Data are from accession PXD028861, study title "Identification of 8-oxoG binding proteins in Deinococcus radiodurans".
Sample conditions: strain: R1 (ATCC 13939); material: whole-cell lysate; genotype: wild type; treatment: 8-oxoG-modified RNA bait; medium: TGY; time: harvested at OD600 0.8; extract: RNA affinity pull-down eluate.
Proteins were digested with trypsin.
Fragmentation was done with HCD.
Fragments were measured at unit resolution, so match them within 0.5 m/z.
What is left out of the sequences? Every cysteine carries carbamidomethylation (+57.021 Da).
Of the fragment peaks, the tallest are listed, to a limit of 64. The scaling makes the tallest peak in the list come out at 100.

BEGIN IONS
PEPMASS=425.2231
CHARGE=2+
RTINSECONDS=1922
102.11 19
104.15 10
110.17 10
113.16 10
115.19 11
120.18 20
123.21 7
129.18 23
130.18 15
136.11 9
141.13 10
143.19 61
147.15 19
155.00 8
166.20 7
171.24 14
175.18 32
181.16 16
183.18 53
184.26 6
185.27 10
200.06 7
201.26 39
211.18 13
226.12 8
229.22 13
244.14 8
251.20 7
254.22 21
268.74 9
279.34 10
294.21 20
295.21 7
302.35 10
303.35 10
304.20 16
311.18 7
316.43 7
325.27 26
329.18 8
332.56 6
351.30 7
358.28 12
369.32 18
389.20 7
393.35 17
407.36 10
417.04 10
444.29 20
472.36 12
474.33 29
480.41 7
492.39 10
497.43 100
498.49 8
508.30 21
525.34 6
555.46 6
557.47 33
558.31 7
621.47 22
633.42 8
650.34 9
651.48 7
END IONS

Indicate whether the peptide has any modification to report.
Yes, it carries oxidation on M6.

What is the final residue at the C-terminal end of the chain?
K, lysine.

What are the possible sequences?
EVLDVM(+15.99)K
ID confidence: 98%

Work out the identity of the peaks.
{"147.15": "y1", "294.21": "y2", "393.35": "y3", "508.30": "y4", "621.47": "y5", "311.18": "y5^2+", "229.22": "b2", "129.18": "y1-H2O", "211.18": "b2-H2O", "102.11": "a1", "201.26": "a2"}

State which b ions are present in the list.
b2.